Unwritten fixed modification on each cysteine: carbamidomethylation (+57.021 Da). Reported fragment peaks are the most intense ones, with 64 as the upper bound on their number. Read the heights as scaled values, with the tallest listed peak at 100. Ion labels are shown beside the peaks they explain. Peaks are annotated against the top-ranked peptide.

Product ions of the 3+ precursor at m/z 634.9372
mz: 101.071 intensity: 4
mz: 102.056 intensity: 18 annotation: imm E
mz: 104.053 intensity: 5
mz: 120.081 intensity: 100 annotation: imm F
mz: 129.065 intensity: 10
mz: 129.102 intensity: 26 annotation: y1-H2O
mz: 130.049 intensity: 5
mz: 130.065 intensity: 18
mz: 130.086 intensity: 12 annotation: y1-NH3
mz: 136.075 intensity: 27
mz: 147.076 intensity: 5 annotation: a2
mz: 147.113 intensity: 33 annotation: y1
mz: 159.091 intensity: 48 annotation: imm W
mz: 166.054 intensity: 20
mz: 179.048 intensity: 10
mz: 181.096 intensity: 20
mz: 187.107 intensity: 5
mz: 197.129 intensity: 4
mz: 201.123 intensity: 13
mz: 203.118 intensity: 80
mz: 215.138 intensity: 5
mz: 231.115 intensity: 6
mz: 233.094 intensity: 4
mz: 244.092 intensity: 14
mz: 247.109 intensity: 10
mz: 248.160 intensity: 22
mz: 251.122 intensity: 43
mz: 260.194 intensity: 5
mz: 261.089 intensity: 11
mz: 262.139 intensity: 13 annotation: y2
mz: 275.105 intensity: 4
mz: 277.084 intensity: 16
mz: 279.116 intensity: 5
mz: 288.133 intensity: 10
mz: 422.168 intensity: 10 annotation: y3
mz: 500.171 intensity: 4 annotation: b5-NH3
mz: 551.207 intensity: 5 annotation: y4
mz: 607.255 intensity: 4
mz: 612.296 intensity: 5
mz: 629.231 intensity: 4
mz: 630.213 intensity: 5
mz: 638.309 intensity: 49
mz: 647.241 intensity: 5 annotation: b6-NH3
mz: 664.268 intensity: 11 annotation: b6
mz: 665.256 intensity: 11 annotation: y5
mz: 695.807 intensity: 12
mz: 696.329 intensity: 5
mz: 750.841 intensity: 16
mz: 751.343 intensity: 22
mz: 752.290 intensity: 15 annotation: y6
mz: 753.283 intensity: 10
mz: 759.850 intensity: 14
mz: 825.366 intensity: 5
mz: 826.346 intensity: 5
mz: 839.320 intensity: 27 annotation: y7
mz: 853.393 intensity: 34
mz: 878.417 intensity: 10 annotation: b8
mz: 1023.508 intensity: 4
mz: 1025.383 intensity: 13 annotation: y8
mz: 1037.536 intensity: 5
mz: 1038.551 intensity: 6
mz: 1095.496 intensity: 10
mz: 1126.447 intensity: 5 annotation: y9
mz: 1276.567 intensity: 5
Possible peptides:
1) SSNNNFLTWSSNECN[Deamidated]K	0.99
Precursor mass error: +2.5 ppm
Explained intensity: 39%
Taxon: Homo sapiens
Precursor neutral mass: 1901.790 Da
Order not shown by the fragments: S1-F6

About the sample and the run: Species of origin: Homo sapiens. Peptides were fragmented with HCD.